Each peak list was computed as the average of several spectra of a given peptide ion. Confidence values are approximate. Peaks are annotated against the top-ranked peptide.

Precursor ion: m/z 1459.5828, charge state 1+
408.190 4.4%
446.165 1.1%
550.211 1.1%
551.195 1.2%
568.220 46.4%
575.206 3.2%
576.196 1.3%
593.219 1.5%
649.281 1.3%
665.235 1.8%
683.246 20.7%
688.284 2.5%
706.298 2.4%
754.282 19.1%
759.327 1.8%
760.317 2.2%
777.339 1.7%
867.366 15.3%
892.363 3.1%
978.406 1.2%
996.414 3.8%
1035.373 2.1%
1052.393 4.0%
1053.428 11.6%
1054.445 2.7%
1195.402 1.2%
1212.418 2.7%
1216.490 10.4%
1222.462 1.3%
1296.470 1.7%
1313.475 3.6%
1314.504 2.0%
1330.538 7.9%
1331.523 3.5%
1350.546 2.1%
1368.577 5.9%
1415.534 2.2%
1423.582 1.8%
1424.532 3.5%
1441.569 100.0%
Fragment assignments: y3 408.19 | y4 568.22 | y5 683.25 | y6 754.28 | y7 867.37 | y8 996.41 | y9 1053.43 | y10 1216.49 | y11 1330.54 | b5 593.22 | b6 706.30 | b7 777.34 | b8 892.36 | b9 1052.39 | b10 1212.42 | b11 1313.48 | y4-H2O 550.21 | y8-H2O 978.41 | b6-H2O 688.28 | b7-H2O 759.33 | b7-NH3 760.32 | b9-NH3 1035.37 | b10-NH3 1195.40 | precursor-H2O 1441.57 | y9 13C 1054.45 | y11 13C 1331.52
Candidate: ENYGELADC(+57.02)C(+57.02)TK
Est. probability: 0.99
Calculated mass: 1458.5755 Da; Protein match: Albumin (Alb, P07724); Taxon: Mus musculus

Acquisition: The sample is from Mus musculus. The fragmentation method was HCD.